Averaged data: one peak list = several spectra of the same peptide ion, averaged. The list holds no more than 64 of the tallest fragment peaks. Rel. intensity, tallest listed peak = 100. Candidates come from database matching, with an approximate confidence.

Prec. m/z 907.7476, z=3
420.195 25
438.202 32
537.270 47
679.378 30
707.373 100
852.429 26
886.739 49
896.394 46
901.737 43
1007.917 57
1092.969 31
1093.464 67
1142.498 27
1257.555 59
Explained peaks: 420.195 is b5-H2O | 438.202 is b5 | 537.270 is b6 | 679.378 is a8 | 707.373 is b8 | 852.429 is y9 | 901.737 is parent-H2O^3 | 1007.917 is y20^2 | 1092.969 is y22^2 | 1093.464 is y22^2 iso1 | 1142.498 is y23^2
Match: AHGTAVGLPSDDDM(ox)GNSEVGHNALGAGR
How sure: 0.60

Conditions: The sample was prepared from Zea mays. The method of fragmentation was CID.